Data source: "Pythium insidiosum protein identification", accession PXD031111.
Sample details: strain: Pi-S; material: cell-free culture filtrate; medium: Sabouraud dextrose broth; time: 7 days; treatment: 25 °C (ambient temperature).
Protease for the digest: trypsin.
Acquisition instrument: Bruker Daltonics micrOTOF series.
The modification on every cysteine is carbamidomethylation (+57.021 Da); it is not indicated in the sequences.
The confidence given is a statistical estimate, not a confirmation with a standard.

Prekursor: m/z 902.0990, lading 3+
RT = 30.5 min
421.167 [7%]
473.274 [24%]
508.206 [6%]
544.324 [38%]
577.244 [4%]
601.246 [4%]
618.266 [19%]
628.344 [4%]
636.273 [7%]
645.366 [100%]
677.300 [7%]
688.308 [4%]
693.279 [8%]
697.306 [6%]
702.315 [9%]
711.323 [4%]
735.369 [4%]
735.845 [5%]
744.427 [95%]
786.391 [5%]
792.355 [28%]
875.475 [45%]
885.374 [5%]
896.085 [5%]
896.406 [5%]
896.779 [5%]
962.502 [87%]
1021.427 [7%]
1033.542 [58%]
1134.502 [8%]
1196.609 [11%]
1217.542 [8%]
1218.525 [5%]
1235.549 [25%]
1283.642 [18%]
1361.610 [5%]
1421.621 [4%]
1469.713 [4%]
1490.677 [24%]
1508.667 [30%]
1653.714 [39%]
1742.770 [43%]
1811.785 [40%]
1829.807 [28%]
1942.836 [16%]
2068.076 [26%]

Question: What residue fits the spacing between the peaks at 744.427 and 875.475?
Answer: The observed gap, 131.048, agrees with the residue mass of methionine (M), 131.040.

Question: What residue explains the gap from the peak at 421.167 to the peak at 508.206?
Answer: Here the gap is 87.039, a match for serine (S) with its residue mass of 87.032.

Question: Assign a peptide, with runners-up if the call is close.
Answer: DTGFSQGVNDLTWSYASMVTANLAR (near certain, 99%)

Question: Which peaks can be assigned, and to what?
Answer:
  473.274 y4+
  544.324 y5+ +A
  645.366 y6+ +T
  744.427 y7+ +V
  875.475 y8+ +M
  962.502 y9+ +S
  1033.542 y10+ +A
  1196.609 y11+ +Y
  1283.642 y12+ +S
  1469.713 y13+ +W
  735.369 y13++
  421.167 b4+
  508.206 b5+ +S
  636.273 b6+ +Q
  693.279 b7+ +G
  792.355 b8+ +V
  1021.427 b10+ +ND
  1134.502 b11+ +L
  1235.549 b12+ +T
  1421.621 b13+ +W
  1508.667 b14+ +S
  1742.770 b16+ +YA
  1829.807 b17+ +S
  628.344 y6-NH3+
  1217.542 b12-H2O+
  1218.525 b12-NH3+
  1490.677 b14-H2O+
  1653.714 b15-H2O+
  1811.785 b17-H2O+
  1942.836 b18-H2O+
  896.085 precursor-H2O+++
  896.406 precursor-NH3+++

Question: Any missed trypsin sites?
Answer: None were missed.

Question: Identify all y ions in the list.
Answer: y4, y5, y6, y7, y8, y9, y10, y11, y12 and y13.

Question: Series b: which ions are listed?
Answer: b4, b5, b6, b7, b8, b10, b11, b12, b13, b14, b16 and b17.